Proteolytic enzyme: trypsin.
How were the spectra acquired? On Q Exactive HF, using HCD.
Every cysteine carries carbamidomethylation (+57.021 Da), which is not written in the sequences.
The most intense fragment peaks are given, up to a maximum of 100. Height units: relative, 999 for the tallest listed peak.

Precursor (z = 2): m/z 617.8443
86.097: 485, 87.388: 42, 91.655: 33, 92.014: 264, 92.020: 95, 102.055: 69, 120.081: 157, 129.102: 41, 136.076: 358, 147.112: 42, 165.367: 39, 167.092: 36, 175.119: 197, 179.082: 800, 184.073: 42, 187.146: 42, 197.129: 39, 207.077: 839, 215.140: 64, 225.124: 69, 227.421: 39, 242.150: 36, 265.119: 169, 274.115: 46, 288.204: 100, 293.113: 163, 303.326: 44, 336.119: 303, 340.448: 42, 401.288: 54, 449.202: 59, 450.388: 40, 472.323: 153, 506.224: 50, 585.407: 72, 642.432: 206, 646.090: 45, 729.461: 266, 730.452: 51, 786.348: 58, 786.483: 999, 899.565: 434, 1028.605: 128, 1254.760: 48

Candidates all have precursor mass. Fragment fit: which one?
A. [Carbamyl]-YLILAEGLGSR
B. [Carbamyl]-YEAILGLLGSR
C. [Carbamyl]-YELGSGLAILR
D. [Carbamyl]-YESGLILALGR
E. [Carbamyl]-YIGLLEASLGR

[Carbamyl]-YELGSGLAILR, listed as C. Matched b and y ions stand at 3 for A, 5 for B, 14 for C, 6 for D and 3 for E.

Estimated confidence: strong
Labelled peaks:
175.119,y1+
288.204,y2+
401.288,y3+
472.323,y4+
585.407,y5+
642.432,y6+
729.461,y7+
786.483,y8+
899.565,y9+
1028.605,y10+
207.077,b1+
336.119,b2+
449.202,b3+
506.224,b4+
179.082,a1+
242.150,int. GLA
86.097,Imm-L/I
102.055,Imm-E
136.076,Imm-Y